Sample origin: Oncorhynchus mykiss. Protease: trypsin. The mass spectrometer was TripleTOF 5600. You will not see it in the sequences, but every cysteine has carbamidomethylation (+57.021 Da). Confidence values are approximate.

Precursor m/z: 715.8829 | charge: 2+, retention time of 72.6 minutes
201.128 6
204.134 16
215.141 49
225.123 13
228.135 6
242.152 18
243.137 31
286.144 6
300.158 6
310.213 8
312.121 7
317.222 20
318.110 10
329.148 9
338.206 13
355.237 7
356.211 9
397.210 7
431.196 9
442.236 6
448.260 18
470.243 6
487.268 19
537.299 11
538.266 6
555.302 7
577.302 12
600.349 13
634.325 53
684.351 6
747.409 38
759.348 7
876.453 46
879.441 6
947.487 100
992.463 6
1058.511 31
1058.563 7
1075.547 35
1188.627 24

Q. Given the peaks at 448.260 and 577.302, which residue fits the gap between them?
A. The gap equals 129.042 and corresponds to glutamate (E), which has a residue mass of 129.043.

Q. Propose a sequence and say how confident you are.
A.
1. ELLQAELGEMLGK: 0.99

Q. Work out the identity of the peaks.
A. y9 (947.487), y6 (634.325), a2 (215.141), y8 (876.453), y7 (747.409), y10 (1075.547), b2 (243.137), y10-NH3 (1058.511), y11 (1188.627), y3 (317.222), internal LQ (242.152), y4 (448.260), y2 (204.134), b2-H2O (225.123), b3-H2O (338.206), y5 (577.302), b5-H2O (537.299), internal GEM (318.110), internal QAE (329.148), internal LGEM (431.196), internal LLQ (355.237), internal ELG (300.158), b6 (684.351)

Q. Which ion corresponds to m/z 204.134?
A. For m/z 204.134, the assignment is y2: the last 2 residues (GK), charge 1+.